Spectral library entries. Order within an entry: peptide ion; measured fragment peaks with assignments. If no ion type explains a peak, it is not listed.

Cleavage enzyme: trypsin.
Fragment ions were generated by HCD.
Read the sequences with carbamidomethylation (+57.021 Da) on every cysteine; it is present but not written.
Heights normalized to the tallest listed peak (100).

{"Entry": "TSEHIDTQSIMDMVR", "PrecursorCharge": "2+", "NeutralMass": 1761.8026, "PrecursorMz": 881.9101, "peak_list": [[175.1186, 8, "y1"], [223.1549, 21, "internal HI-28"], [249.0993, 6, "internal EH-18"], [251.1497, 10, "internal HI"], [257.1613, 7, "y2-17"], [267.1090, 19, "internal EH"], [354.1409, 5, "internal SEH"], [405.2286, 28, "y3"], [427.1917, 30, "a4"], [437.1808, 5, "b4-18"], [455.1886, 61, "b4"], [540.2784, 7, "a5"], [568.2731, 26, "b5"], [651.2931, 9, "y5"], [683.3036, 21, "b6"], [723.3425, 36, "y12^2"], [779.3616, 6, "y13-17^2"], [851.4118, 22, "y7"], [873.4041, 7, "precursor-17^2"], [979.4715, 17, "y8"], [1080.5134, 47, "y9"], [1177.5153, 6, "y10-18"], [1195.5415, 100, "y10"], [1308.6211, 58, "y11"], [1445.6669, 7, "y12"]]}
Est. probability: 99%